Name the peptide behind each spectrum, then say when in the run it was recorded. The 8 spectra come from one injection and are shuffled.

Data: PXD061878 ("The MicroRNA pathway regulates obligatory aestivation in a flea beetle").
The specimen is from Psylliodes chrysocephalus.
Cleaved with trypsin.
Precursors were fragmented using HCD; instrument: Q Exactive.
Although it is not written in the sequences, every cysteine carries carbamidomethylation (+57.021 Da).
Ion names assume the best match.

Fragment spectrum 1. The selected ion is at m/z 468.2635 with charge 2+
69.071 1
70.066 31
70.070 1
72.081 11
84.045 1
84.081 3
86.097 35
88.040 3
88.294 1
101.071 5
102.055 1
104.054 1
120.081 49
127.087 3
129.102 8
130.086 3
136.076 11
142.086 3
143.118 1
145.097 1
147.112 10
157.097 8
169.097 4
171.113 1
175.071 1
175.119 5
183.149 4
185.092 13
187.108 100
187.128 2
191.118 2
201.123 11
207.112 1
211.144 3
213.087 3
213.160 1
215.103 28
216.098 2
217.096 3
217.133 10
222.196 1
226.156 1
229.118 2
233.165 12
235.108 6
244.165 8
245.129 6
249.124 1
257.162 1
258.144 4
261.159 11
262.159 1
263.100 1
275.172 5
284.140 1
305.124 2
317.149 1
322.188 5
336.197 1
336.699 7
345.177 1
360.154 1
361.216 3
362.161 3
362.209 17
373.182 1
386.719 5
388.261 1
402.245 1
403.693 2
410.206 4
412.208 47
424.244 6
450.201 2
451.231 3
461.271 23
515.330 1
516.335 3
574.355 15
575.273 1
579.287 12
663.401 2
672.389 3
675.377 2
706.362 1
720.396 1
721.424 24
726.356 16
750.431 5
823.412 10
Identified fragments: 147.112 y1 +K, 275.172 y2 +Q, 461.271 y4 +VS, 574.355 y5 +L, 721.424 y6 +F, 361.216 y6 2+, 215.103 b2 +DV, 129.102 y1-H2O, 130.086 y1-NH3, 257.162 y2-H2O, 258.144 y2-NH3, 345.177 y3-NH3, 88.040 a1, 187.108 a2, 213.160 int. LV, 216.098 int. SQ, 233.165 int. FL-CO, 261.159 int. FL, 72.081 imm(V), 84.045 imm(Q-NH3), 84.081 imm(K-NH3), 86.097 imm(L/I), 101.071 imm(Q), 120.081 imm(F)
Leading candidate: DVFLVSQK (confidence 99%)
Probable co-eluting peptide: IPFQEFR (2+, m/z 468.75): 175.119 y1, 211.144 b2, 322.188 y2, 451.231 y3, 579.287 y4, 726.356 y5, 823.412 y6
Elution time: 35.4 minutes

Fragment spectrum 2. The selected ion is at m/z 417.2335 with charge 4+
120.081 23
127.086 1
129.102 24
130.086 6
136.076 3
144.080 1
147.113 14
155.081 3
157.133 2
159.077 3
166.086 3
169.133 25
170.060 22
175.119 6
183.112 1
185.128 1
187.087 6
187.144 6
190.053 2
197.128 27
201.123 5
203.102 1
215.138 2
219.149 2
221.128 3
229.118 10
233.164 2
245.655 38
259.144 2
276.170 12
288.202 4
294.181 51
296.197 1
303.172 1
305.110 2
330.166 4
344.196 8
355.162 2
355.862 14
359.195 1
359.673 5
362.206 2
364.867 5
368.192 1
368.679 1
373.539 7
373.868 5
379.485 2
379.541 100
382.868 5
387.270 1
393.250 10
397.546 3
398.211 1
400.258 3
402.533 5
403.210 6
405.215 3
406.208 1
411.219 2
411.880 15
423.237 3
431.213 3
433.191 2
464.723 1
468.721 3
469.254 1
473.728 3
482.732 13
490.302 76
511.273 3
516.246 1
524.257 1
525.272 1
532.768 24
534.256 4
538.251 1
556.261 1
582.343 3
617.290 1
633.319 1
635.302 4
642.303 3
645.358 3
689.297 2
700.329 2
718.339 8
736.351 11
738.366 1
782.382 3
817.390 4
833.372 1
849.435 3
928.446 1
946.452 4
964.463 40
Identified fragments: 147.113 y1 +K, 294.181 y2 +F, 393.250 y3 +V, 197.128 y3 2+, 490.302 y4 +P, 245.655 y4 2+, 276.170 b2 +FK, 405.215 b3 +E, 534.256 b4 +E, 635.302 b5 +T, 736.351 b6 +T, 368.679 b6 2+, 849.435 b7 +I, 964.463 b8 +D, 482.732 b8 2+, 129.102 y1-H2O, 130.086 y1-NH3, 259.144 b2-NH3, 516.246 b4-H2O, 617.290 b5-H2O, 718.339 b6-H2O, 359.673 b6-H2O 2+, 946.452 b8-H2O, 473.728 b8-H2O 2+, 187.144 int. TI-CO, 201.123 int. ID-CO, 203.102 int. TT, 215.138 int. TI, 229.118 int. ID, 296.197 int. VPV, 330.166 int. TID, 344.196 int. PVF, 431.213 int. TTID, 120.081 imm(F)
Leading candidate: FKEETTIDLVPVFK (confidence 99%)
Elution time: 55.2 minutes

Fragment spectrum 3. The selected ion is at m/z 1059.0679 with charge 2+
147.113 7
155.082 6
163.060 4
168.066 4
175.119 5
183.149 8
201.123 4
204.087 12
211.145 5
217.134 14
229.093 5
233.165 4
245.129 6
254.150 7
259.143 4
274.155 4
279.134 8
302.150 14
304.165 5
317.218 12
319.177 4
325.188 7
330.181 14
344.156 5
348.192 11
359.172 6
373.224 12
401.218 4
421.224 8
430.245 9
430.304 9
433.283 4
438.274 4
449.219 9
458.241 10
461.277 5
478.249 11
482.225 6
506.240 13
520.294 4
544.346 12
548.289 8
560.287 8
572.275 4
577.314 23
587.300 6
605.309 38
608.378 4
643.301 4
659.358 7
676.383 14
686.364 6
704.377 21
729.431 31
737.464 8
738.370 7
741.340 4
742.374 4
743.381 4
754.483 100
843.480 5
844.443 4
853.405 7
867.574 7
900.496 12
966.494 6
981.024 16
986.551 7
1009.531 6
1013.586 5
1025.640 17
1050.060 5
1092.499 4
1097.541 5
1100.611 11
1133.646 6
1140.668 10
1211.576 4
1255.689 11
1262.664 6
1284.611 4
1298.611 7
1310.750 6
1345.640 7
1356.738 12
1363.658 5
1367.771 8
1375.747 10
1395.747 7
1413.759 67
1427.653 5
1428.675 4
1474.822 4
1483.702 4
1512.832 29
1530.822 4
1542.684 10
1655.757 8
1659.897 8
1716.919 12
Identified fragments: 147.113 y1 +K, 317.218 y3 +GL, 430.304 y4 +L, 544.346 y5 +N, 754.483 y7 +PL, 867.574 y8 +I, 1025.640 y10 +GT, 1140.668 y11 +D, 1255.689 y12 +D, 1356.738 y13 +T, 1413.759 y14 +G, 1512.832 y15 +V, 1659.897 y16 +F, 1716.919 y17 +G, 981.024 y19 2+ +PF, 1009.531 y20 2+ +G, 254.150 b3 +VGP, 401.218 b4 +F, 458.241 b5 +G, 605.309 b6 +F, 704.377 b7 +V, 1092.499 b11, 1363.658 b14 +GTI, 737.464 y7-NH3, 1395.747 y14-H2O, 587.300 b6-H2O, 686.364 b7-H2O, 743.381 b8-H2O, 844.443 b9-H2O, 1345.640 b14-H2O, 373.224 a4, 430.245 a5, 577.314 a6, 676.383 a7, 1050.060 parent-H2O 2+, 155.082 int. GP, 183.149 int. IP-CO, 211.145 int. IP, 217.134 int. PF-CO, 245.129 int. PF, 302.150 int. GPF, 304.165 int. GFV, 325.188 int. PLN, 359.172 int. GPFG, 438.274 int. IPLN, 449.219 int. PFGF, 548.289 int. PFGFV, 608.378 int. PLNLGL
Leading candidate: VGPFGFVGTDDGTIPLNLGLK (confidence 99%)
Elution time: 82.0 minutes

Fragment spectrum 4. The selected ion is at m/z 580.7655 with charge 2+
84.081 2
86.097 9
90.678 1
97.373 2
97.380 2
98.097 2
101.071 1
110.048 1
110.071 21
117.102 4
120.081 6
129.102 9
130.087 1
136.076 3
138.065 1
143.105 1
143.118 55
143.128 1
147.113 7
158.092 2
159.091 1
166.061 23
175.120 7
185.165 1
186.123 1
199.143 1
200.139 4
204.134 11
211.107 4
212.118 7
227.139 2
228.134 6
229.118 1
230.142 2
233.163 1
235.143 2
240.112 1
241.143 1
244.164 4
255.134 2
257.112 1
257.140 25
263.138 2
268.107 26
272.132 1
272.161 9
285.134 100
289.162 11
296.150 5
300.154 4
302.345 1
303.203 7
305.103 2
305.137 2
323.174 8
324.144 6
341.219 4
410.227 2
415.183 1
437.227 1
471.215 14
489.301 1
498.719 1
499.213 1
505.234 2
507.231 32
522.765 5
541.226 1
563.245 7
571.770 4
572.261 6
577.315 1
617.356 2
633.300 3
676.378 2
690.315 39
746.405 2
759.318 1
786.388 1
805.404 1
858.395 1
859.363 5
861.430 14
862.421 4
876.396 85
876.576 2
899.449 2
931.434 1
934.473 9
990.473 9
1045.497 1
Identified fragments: 175.120 y1 +R, 289.162 y2 +N, 505.234 y4 +SE, 633.300 y5 +Q, 690.315 y6 +G, 876.396 y7 +W, 507.231 y8 2+ +H, 285.134 b2 +FH, 471.215 b3 +W, 158.092 y1-NH3, 272.132 y2-NH3, 859.363 y7-NH3, 498.719 y8-NH3 2+, 257.140 a2, 296.150 int. HW-CO, 324.144 int. HW, 101.071 imm(Q), 110.071 imm(H), 120.081 imm(F), 159.091 imm(W)
Leading candidate: FHWGQSENR (confidence 99%)
Elution time: 19.0 minutes

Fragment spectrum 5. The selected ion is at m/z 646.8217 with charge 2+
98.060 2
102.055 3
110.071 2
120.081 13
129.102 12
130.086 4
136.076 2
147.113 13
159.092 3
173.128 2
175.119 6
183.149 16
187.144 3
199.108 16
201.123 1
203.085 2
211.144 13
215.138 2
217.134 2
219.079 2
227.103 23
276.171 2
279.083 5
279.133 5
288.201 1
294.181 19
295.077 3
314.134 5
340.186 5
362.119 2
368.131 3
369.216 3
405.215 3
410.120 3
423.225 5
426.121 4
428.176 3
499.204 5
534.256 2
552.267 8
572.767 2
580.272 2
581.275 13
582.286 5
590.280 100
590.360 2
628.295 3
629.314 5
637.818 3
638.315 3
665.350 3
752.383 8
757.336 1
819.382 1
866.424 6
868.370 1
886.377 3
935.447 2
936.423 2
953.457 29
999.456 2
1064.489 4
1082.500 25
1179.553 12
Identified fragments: 147.113 y1 +K, 294.181 y2 +F, 423.225 y3 +E, 552.267 y4 +E, 665.350 y5 +I, 752.383 y6 +S, 866.424 y7 +N, 953.457 y8 +S, 1082.500 y9 +E, 1179.553 y10 +P, 590.280 y10 2+, 211.144 b2 +LP, 340.186 b3 +E, 628.295 b6 +SNS, 999.456 b9 +IEE, 129.102 y1-H2O, 130.086 y1-NH3, 276.171 y2-H2O, 405.215 y3-H2O, 534.256 y4-H2O, 935.447 y8-H2O, 936.423 y8-NH3, 1064.489 y9-H2O, 581.275 y10-H2O 2+, 183.149 a2, 637.818 parent-H2O 2+, 638.315 parent-NH3 2+, 173.128 int. SI-CO, 199.108 int. PE-CO, 201.123 int. SI, 227.103 int. PE, 314.134 int. PES, 428.176 int. PESN, 102.055 imm(E), 120.081 imm(F)
Leading candidate: LPESNSIEEFK (confidence 99%)
Elution time: 32.2 minutes

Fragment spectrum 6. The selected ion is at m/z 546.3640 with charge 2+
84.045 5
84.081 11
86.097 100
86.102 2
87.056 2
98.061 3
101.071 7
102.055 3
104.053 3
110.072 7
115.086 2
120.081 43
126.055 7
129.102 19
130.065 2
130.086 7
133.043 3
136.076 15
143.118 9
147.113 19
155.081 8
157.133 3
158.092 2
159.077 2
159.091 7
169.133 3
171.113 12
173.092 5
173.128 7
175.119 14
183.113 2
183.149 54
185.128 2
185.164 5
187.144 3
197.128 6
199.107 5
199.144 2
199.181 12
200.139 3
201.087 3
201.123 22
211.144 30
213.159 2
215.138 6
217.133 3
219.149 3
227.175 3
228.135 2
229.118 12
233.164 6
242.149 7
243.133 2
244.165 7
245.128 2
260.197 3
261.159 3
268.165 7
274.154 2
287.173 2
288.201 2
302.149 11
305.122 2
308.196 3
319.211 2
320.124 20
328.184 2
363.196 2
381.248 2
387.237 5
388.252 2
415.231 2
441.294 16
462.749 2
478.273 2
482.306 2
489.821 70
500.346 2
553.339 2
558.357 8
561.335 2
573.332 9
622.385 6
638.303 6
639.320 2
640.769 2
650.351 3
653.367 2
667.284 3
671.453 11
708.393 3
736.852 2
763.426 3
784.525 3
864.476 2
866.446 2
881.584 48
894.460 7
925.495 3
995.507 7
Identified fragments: 147.113 y1 +K, 260.197 y2 +L, 388.252 y3 +Q, 558.357 y5 +GI, 671.453 y6 +L, 784.525 y7 +I, 881.584 y8 +P, 441.294 y8 2+, 489.821 y9 2+ +P, 211.144 b2 +LP, 308.196 b3 +P, 129.102 y1-H2O, 130.086 y1-NH3, 183.149 a2, 143.118 int. LG-CO, 171.113 int. LG, 199.181 int. IL-CO, 227.175 int. IL, 242.149 int. IQ, 381.248 int. PILG, 84.045 imm(Q-NH3), 84.081 imm(K-NH3), 86.097 imm(L/I), 101.071 imm(Q)
Leading candidate: LPPILGIQLK (confidence 99%)
Elution time: 63.7 minutes

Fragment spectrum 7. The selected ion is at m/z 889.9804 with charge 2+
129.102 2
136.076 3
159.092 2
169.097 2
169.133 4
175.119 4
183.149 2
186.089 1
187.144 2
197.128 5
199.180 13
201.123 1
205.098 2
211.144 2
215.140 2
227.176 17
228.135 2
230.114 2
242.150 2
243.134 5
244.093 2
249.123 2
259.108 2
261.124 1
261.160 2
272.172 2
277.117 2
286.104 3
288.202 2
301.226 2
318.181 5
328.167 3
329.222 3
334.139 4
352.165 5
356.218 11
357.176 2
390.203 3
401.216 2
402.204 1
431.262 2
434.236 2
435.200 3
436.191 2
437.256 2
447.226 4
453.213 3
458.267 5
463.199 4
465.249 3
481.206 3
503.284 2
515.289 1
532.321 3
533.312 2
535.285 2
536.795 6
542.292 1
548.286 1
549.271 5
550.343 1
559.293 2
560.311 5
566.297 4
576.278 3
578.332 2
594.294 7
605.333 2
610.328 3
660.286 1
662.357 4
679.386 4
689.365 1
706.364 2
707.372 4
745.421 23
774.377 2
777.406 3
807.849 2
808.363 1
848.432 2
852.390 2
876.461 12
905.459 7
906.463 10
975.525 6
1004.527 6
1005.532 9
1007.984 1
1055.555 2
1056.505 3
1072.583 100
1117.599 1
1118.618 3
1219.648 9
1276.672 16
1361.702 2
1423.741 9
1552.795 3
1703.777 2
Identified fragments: 175.119 y1 +R, 434.236 y4 +GTT, 535.285 y5 +T, 745.421 y7 +PI, 876.461 y8 +M, 975.525 y9 +V, 1072.583 y10 +P, 536.795 y10 2+, 1219.648 y11 +F, 610.328 y11 2+, 1276.672 y12 +G, 1423.741 y13 +F, 1552.795 y14 +E, 227.176 b2 +LL, 356.218 b3 +E, 503.284 b4 +F, 560.311 b5 +G, 707.372 b6 +F, 1055.555 y10-NH3, 542.292 b5-H2O, 689.365 b6-H2O, 199.180 a2, 679.386 a6, 169.133 int. PV-CO, 183.149 int. PI-CO, 187.144 int. IT-CO, 197.128 int. PV, 205.098 int. FG, 211.144 int. PI, 215.140 int. IT, 243.134 int. LE, 249.123 int. EF-CO, 259.108 int. EF-H2O, 277.117 int. EF, 328.167 int. PVM, 334.139 int. EFG, 352.165 int. FGF, 390.203 int. LEF, 401.216 int. GFPV, 447.226 int. LEFG, 481.206 int. EFGF
Leading candidate: LLEFGFPVMPITGTTR (confidence 99%)
Elution time: 80.1 minutes

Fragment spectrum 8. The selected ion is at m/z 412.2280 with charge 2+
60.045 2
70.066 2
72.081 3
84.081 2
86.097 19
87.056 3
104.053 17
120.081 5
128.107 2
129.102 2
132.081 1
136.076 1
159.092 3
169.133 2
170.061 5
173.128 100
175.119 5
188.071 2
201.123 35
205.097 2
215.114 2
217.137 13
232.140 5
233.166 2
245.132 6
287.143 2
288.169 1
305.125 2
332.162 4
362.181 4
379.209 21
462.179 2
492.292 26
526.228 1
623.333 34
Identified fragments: 175.119 y1 +R, 232.140 y2 +G, 379.209 y3 +F, 492.292 y4 +L, 623.333 y5 +M, 201.123 b2 +SL, 332.162 b3 +M, 215.114 y2-NH3, 362.181 y3-NH3, 60.045 a1, 173.128 a2, 205.097 int. FG, 217.137 int. LM-CO, 245.132 int. LM, 86.097 imm(L/I), 104.053 imm(M), 120.081 imm(F)
Leading candidate: SLMLFGR (confidence 99%)
Elution time: 44.4 minutes